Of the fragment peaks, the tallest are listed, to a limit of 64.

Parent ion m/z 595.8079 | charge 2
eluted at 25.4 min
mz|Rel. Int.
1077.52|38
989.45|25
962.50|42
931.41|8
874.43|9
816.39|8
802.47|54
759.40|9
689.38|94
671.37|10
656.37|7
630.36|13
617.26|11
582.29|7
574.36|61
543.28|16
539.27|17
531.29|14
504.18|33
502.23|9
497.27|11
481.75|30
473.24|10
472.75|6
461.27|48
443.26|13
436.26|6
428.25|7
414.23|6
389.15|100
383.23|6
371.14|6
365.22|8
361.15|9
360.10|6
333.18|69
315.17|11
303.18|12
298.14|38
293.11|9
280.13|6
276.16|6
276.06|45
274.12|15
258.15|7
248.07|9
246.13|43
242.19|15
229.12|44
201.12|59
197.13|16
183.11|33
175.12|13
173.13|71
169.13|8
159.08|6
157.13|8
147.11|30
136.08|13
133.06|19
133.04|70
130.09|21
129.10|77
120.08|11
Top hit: LDC(cam)LDLKGEK - high, 99%
Chemical formula: C50H87N13O18S
Calculated mass: 1189.6013 Da
Error: -0.0 ppm
Matched intensity: 73%
Bond coverage: 9 of 9
Neutral mass: 1189.601 Da
Order not shown by the fragments: none
Interpreted peaks:
147.11  y1
276.16  y2
333.18  y3
461.27  y4
574.36  y5
689.38  y6
802.47  y7
962.50  y8
481.75  y8++
1077.52  y9
539.27  y9++
229.12  b2
389.15  b3
502.23  b4
617.26  b5
129.10  y1-H2O
130.09  y1-NH3
258.15  y2-H2O
315.17  y3-H2O
443.26  y4-H2O
671.37  y6-H2O
472.75  y8-H2O++
473.24  y8-NH3++
371.14  b3-H2O
201.12  a2
361.15  a3
242.19  internal LK
246.13  internal C(cam)L-CO
248.07  internal DC(cam)-CO
274.12  internal C(cam)L
276.06  internal DC(cam)
414.23  internal DLKG
428.25  internal LKGE
504.18  internal DC(cam)LD
133.04  imm C(cam)
Further peaks fit a co-eluting peptide: SIDDEVVEQR/2 at m/z 595.29, with y1 175.12, y2 303.18, y4 531.29, y5 630.36, y6 759.40, y7 874.43, y8 989.45

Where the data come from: Recorded for this sample: run type: standard. Ion dissociation was performed by HCD. The sample consists of synthetic peptides.